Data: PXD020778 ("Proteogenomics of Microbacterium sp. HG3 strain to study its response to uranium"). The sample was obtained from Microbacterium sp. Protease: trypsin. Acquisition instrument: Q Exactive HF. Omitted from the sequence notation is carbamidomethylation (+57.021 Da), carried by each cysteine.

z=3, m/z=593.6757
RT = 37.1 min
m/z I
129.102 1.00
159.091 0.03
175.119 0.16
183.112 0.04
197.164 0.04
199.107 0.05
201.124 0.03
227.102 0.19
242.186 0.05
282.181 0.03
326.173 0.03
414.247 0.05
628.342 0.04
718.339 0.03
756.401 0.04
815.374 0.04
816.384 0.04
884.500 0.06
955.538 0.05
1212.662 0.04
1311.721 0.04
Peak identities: 175.12 -> y(1) | 628.34 -> y(6) | 756.40 -> y(7) | 884.50 -> y(8) | 955.54 -> y(9) | 1212.66 -> y(12) | 1311.72 -> y(13) | 242.19 -> b(2) | 326.17 -> internal-PEV
Proposed sequence: KLPEVSAVAKQEIGGPR
Match probability: 99%
Mods: none; Chemical formula: C78H135N23O24; Calculated mass: 1778.0050 Da; Matched intensity: 24%; Bond coverage: 8 of 16; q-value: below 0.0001; Protein match: GTPase Der (der, A0A4Y4BCM1); Precursor neutral mass: 1778.005 Da; Stretches of unproven order: K1-L2, P3-E4, S6-V8, E12-P16